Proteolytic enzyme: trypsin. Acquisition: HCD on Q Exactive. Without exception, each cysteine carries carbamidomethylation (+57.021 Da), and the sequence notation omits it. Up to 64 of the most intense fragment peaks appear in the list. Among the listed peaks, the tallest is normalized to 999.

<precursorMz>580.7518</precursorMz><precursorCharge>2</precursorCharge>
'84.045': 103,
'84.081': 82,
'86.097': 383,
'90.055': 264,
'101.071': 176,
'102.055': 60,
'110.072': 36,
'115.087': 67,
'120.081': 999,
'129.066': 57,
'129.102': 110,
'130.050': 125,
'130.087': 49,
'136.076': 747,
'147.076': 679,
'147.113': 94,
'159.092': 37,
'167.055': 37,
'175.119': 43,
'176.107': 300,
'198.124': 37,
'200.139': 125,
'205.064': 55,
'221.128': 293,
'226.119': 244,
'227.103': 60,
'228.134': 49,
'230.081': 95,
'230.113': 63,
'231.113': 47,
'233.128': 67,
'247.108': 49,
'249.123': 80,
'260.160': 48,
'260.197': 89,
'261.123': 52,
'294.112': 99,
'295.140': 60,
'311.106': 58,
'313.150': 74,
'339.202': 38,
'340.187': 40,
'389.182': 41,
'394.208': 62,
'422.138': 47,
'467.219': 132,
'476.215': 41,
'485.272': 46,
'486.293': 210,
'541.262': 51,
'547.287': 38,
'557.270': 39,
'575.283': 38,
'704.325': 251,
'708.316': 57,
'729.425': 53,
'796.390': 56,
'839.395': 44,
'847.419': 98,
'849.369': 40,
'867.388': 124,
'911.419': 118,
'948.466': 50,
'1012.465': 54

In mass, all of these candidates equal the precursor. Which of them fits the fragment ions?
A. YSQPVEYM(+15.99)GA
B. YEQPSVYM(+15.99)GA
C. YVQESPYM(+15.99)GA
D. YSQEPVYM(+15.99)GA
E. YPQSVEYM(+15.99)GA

YPQSVEYM(+15.99)GA, choice E. For the b and y ions, the match counts are 7 for A, 5 for B, 5 for C, 5 for D and 9 for E.

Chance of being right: 0.99
Annotated peaks: 84.045 is imm E-H2O, 90.055 is y1, 101.071 is imm Q, 102.055 is imm E, 129.066 is y2-H2O, 136.076 is imm Y, 147.076 is y2, 230.113 is y3-CH4SO, 233.128 is a2, 261.123 is b2, 294.112 is y3, 295.140 is internal PQS-H2O, 313.150 is internal PQS, 389.182 is b3, 476.215 is b4, 541.262 is internal PQSVE, 547.287 is a5, 557.270 is b5-H2O, 575.283 is b5, 704.325 is b6, 708.316 is y7-CH4SO, 839.395 is a7, 867.388 is b7